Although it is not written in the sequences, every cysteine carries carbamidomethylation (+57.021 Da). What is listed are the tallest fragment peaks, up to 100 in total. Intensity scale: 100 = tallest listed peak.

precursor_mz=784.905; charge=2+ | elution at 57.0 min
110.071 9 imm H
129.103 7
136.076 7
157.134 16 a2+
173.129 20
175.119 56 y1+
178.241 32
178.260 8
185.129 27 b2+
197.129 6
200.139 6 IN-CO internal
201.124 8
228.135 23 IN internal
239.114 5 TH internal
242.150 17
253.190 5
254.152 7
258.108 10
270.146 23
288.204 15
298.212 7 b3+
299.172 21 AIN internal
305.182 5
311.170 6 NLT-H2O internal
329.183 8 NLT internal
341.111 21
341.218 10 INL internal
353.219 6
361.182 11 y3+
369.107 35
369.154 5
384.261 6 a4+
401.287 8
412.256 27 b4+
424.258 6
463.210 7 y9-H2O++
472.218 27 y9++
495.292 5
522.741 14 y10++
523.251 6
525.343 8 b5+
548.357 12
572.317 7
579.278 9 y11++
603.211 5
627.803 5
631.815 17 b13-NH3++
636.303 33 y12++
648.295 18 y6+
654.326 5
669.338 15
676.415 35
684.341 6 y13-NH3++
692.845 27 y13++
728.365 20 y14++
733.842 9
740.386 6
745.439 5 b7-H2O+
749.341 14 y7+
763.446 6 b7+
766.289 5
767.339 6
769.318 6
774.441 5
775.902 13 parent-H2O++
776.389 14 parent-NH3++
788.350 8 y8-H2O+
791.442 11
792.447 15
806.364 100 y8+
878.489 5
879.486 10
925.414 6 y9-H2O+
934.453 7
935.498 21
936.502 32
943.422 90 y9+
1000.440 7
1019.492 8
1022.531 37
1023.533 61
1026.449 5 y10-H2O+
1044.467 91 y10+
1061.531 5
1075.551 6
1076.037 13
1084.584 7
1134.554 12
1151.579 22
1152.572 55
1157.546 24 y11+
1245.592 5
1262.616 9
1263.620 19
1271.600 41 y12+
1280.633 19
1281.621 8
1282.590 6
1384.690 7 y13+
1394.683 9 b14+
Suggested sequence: IAINLTHGTGTEADR 99%
Chemical formula: C65H109N21O24
Theoretical neutral mass: 1567.7954 Da
Intensity explained: 52%
Backbone bonds with an ion: 11 of 14
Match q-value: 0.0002
Order taken from the database: G10-E12, A13-D14

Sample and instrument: The analysed material came from Moorella thermoacetica ATCC 39073. Experimental condition: strain: ATCC 39073. Digestion protease: trypsin. Instrument: Orbitrap Fusion Lumos, HCD.